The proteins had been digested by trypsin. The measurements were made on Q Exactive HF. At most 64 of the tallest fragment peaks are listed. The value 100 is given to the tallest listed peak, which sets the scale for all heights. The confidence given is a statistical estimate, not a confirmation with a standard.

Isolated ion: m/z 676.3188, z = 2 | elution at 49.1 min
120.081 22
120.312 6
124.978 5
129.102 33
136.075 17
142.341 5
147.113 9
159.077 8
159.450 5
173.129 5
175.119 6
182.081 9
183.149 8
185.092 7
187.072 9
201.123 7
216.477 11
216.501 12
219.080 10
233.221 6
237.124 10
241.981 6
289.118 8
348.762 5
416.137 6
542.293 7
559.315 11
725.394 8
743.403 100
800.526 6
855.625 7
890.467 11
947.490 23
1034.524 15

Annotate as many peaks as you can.
175.119 (y1) | 559.315 (y5) | 743.403 (y7) | 890.467 (y8) | 947.490 (y9) | 1034.524 (y10) | 187.072 (b2) | 542.293 (y5-NH3) | 725.394 (y7-H2O) | 159.077 (a2) | 173.129 (int(LS-CO)) | 185.092 (int(PS)) | 201.123 (int(LS)) | 219.080 (int(MS)) | 120.081 (Imm-F)

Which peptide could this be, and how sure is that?
ADMSGFPSPLSSR (0.99)